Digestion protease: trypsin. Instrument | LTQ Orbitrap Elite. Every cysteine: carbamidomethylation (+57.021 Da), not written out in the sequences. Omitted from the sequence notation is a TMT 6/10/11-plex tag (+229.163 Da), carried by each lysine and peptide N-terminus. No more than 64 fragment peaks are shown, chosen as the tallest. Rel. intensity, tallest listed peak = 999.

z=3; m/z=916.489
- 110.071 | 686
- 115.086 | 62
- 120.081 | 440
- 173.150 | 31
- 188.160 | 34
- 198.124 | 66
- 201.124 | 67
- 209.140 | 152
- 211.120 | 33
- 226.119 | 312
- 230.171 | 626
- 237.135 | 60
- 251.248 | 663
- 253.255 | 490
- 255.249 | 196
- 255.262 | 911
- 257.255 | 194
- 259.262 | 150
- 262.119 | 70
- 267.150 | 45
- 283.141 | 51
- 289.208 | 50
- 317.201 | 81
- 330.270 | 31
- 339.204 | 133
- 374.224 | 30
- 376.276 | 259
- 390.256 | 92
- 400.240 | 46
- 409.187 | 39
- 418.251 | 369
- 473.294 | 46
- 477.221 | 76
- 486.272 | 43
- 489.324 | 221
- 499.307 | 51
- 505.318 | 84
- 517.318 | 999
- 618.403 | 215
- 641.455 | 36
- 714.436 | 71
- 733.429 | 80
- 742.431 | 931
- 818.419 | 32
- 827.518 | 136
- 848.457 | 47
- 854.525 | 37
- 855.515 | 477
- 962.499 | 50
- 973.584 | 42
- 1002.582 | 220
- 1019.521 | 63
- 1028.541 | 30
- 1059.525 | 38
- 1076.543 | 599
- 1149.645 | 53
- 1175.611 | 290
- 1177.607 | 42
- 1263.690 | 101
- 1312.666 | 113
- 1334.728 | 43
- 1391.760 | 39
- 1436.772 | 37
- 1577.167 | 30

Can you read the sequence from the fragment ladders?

For the precursor at m/z 916.489 in charge state 3+, the neutral mass is 2746.445 Da.

y ions, from the C-terminus, starting at water plus a proton (19.018):
y1 376.276: +357.258 = K(+229.16)
y2 505.318: +129.042 = E
y3 618.403: +113.085 = L/I
y4 733.429: +115.026 = D
y5 848.457: +115.028 = D
y6 962.499: +114.042 = N
y7 1019.521: +57.022 = G
y8 1076.543: +57.022 = G
y9 1175.611: +99.068 = V
y10 1312.666: +137.055 = H
Last y ion to MH+: 1434.79 = a stretch of undetermined residues

b ions read from the N-terminal end; the starting point is a proton (1.007):
b1 317.201: +316.194 = S with the terminal +229.16
b2 418.251: +101.050 = T
b3 517.318: +99.067 = V
b5 742.431: +225.113 = a mass that would fit P + Q
b6 855.515: +113.084 = L/I
b7 1002.582: +147.067 = F
b8 1149.645: +147.063 = F
b9 1263.690: +114.045 = N
b10 1334.728: +71.038 = A

Between the cleavages of b 1334.728 and y 1312.666, by the precursor mass: 101.07 = T

Putting the steps together: STV[gap 225.113]LFFNATHVGGNDDLEK. This is not a full sequence. Any L could be I.

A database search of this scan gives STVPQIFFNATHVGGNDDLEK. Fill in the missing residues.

225.113: PQ, 225.111 by calculation
Peptide mass: 2746.433 Da (calculated).

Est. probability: 0.99
Interpreted peaks: 110.071 = Imm-H, 120.081 = Imm-F, 198.124 = internal PQ-CO, 201.124 = internal TV, 209.140 = internal HV-CO, 226.119 = internal PQ, 230.171 = whole tag, 237.135 = internal HV, 262.119 = internal FN, 289.208 = a1, 317.201 = b1, 339.204 = internal PQI, 376.276 = y1, 390.256 = a2, 400.240 = b2-H2O, 409.187 = internal FFN, 418.251 = b2, 486.272 = internal PQIF, 489.324 = a3, 499.307 = b3-H2O, 505.318 = y2, 517.318 = b3, 618.403 = y3, 714.436 = a5, 733.429 = y4, 742.431 = b5, 827.518 = a6, 848.457 = y5, 855.515 = b6, 962.499 = y6, 1002.582 = b7, 1019.521 = y7, 1059.525 = y8-NH3, 1076.543 = y8, 1149.645 = b8, 1175.611 = y9, 1263.690 = b9, 1312.666 = y10, 1334.728 = b10